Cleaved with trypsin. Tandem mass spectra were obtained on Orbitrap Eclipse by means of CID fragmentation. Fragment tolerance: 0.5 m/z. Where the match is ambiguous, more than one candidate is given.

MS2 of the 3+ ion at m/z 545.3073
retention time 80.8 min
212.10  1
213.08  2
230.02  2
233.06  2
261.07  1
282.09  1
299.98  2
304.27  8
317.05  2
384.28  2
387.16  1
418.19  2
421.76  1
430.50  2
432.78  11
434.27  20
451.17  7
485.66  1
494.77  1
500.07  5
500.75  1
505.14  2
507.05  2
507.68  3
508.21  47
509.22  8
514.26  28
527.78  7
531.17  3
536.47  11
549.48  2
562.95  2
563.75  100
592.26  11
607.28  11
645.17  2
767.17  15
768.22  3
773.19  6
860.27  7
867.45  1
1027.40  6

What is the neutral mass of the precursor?
(m/z − 1.00728) × 3 = 1632.900 Da.

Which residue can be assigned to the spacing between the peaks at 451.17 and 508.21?
The match is glycine (G): gap 57.04, residue mass 57.02.

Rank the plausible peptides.
(tmtpro)-VM(ox)TDPYVGK(tmtpro) [99%]

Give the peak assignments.
ion	m/z
y1	451.17
y2	508.21
y3	607.28
y3 2+	304.27
y5	867.45
y5 2+	434.27
b4	767.17
b5 2+	432.78
b6	1027.40
b6 2+	514.26
b7 2+	563.75
b8 2+	592.26
y2 M+1	509.22
b4 M+1	768.22